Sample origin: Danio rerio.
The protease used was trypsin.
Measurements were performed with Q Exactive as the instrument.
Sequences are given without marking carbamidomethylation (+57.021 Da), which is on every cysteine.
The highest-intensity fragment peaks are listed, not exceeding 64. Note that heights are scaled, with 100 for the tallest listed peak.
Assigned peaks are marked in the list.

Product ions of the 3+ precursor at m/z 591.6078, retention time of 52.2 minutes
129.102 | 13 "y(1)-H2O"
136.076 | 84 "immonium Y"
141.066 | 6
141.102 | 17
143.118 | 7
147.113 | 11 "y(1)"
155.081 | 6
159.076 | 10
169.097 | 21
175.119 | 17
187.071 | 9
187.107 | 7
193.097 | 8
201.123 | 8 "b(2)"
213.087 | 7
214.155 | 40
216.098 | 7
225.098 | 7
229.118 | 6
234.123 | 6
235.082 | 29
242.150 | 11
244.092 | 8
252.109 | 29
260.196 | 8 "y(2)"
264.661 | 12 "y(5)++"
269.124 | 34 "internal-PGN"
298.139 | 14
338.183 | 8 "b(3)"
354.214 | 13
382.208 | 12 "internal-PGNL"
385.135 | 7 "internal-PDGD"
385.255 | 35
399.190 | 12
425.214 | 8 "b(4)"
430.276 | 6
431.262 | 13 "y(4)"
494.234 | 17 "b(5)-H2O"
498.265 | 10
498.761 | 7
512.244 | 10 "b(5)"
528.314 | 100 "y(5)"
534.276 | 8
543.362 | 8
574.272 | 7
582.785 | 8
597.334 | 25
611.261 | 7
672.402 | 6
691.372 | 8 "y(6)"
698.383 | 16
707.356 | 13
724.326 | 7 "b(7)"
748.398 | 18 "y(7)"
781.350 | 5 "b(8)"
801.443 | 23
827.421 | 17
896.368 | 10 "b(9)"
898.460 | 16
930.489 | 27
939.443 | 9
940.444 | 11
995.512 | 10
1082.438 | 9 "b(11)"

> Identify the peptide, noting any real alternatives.
LSHSSPDGDEGYPGNLK
Chance of being right: 99%
Not ruled out: n/a
Likely interfering peptide: NHEEELLAAR/2 at m/z 591.30, with 175.119 (y(1)); 252.109 (b(2)); 430.276 (y(4)); 543.362 (y(5)); 672.402 (y(6)); 801.443 (y(7)); 930.489 (y(8))